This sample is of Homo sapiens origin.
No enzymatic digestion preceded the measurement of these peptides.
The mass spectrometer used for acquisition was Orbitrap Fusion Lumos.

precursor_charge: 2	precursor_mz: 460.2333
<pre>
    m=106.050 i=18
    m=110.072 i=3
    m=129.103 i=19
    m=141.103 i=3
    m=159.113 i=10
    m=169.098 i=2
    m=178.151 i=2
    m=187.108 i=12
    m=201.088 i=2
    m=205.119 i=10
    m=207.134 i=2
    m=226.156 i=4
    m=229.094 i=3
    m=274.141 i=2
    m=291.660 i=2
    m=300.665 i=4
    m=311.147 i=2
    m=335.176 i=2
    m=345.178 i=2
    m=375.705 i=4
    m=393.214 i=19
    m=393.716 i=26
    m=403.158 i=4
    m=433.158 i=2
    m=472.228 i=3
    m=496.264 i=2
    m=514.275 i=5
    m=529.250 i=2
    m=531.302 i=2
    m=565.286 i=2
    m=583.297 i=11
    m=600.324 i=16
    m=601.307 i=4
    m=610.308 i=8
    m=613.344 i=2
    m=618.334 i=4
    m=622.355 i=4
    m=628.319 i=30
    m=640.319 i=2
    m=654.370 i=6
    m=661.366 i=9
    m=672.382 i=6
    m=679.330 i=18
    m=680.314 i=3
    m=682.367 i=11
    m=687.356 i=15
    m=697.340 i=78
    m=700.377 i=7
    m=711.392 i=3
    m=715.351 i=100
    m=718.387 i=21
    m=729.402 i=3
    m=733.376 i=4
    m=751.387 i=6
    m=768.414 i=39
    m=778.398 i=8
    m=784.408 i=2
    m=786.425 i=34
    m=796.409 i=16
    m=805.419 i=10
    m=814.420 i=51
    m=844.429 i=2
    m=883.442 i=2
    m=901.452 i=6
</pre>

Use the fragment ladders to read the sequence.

The precursor ion (m/z 460.2333, charge 2+) has a neutral mass of 918.452 Da.

y series from the C-terminal end, starting value H2O + H+ (19.018):
y1 106.050: +87.032 = S
y2 205.119: +99.069 = V
y? 661.366: +456.247 = an unresolved gap
y? 718.387: +57.021 = G
y? 805.419: +87.032 = S
MH+ - last y ion: 114.04 = perhaps N, or G + G

b ions read from the N-terminal end; the starting point is a proton (1.007):
b? 472.228: +471.221 = an unresolved gap
b? 529.250: +57.022 = G
b? 628.319: +99.069 = V
b? 715.351: +87.032 = S
b? 814.420: +99.069 = V
Step from the last b ion to MH+ less water: 87.03 = S

Between the cleavages of b 472.228 and y 661.366, by the precursor mass: 213.13 = a gap, perhaps G + R, or N + V

Putting the steps together: (114.04 Da)SG(213.13 Da)GVSVS. This is not a full sequence.

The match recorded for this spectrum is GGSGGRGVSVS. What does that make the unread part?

GG weighs 114.043, for the gap of 114.04.
GR weighs 213.123, for the gap of 213.13.
Peptide mass: 918.452 Da (calculated).

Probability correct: 99%
Fragment annotation: 106.050 = y1 +S, 205.119 = y2 +V, 661.366 = y7, 718.387 = y8 +G, 805.419 = y9 +S, 472.228 = b6, 529.250 = b7 +G, 628.319 = b8 +V, 715.351 = b9 +S, 814.420 = b10 +V, 187.108 = y2-H2O, 274.141 = y3-H2O, 700.377 = y8-H2O, 844.429 = y10-H2O, 610.308 = b8-H2O, 697.340 = b9-H2O, 796.409 = b10-H2O, 600.324 = a8, 687.356 = a9, 786.425 = a10